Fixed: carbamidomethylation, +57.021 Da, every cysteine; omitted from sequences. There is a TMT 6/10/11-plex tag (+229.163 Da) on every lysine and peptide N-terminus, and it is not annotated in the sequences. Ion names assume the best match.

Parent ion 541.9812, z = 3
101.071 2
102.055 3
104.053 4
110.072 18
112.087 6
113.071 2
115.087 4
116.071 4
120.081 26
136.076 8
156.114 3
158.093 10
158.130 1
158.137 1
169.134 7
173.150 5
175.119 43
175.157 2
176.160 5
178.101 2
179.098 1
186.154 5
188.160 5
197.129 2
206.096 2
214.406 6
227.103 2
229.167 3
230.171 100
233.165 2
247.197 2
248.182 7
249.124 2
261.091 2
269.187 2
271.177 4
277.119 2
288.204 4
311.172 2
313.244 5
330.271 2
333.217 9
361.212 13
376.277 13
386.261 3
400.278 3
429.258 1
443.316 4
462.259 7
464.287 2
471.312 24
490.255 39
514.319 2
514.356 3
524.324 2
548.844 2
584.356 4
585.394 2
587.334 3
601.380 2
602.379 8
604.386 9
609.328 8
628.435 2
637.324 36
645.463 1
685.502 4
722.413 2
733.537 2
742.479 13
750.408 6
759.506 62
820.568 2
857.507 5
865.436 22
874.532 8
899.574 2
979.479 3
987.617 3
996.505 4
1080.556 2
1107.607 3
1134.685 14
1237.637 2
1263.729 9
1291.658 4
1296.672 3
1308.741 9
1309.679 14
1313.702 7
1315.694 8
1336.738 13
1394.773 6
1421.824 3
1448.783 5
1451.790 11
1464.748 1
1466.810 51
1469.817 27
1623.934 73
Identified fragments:
  175.119 y1 +R
  288.204 y2 +L
  645.463 y3 +K
  759.506 y4 +N
  874.532 y5 +D
  987.617 y6 +I
  1134.685 y7 +F
  1263.729 y8 +E
  361.212 b1 +M
  490.255 b2 +E
  637.324 b3 +F
  750.408 b4 +I
  865.436 b5 +D
  979.479 b6 +N
  1336.738 b7 +K
  158.093 y1-NH3
  271.177 y2-NH3
  628.435 y3-NH3
  742.479 y4-NH3
  857.507 y5-NH3
  429.258 y5-NH3²⁺
  333.217 a1
  462.259 a2
  609.328 a3
  722.413 a4
  1308.741 a7
  1623.934 p
  585.394 int(NKL)
  587.334 int(DNK)
  102.055 imm. E
  104.053 imm. M
  112.087 imm. R-NH3
  120.081 imm. F
  230.171 tag ion
Putative peptide: MEFIDNKLR 99%
PTMs: only the fixed ones | Theoretical neutral mass: 1622.9220 Da | Explained intensity: 61% | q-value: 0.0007 | Order taken from the database: none

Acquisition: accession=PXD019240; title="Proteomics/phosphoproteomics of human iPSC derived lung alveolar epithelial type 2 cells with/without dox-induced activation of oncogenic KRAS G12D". Taxonomy: Homo sapiens. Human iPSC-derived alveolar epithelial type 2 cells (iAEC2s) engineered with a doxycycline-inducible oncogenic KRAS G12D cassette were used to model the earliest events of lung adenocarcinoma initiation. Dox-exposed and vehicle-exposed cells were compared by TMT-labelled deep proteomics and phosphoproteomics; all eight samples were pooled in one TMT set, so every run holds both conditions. Sample conditions: strain: iPSC line with NKX2-1 GFP and SFTPC tdTomato reporters; material: iPSC-derived alveolar epithelial type 2 cells; genotype: doxycycline-inducible KRAS G12D in AAVS1; extract: whole proteome; tmt mix: doxycycline vs vehicle. Proteins were digested with trypsin. Acquired on Q Exactive HF-X. These are deconvoluted peaks, so an ion of higher charge, the precursor included, can appear at its 1+ m/z.